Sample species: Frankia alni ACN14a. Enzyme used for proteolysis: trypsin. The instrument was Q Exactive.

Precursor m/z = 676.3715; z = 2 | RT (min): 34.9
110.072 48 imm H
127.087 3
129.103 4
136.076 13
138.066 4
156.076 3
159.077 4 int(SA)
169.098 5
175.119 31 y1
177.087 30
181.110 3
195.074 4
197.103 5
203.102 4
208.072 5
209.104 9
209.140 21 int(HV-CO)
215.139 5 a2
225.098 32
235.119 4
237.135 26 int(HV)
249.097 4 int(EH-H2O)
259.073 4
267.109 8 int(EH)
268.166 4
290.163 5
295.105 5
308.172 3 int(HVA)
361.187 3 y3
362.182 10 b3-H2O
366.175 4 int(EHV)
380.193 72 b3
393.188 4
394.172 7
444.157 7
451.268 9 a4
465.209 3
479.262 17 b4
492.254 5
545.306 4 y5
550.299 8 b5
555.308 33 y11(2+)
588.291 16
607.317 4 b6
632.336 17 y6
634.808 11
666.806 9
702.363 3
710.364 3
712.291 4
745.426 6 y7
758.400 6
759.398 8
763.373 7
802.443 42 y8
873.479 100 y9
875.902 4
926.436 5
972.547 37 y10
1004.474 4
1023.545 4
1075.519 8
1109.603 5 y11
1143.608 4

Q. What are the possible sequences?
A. LEHVAGISALADR (confidence 0.99)
Likely co-fragmented peptide: SHPAVAEAYLGSTHAEEVSA, charge 3, m/z 675.99; its peaks: 177.087 [y2] | 225.098 [b2] | 393.188 [b4] | 492.254 [b5] | 763.373 [b8] | 926.436 [b9]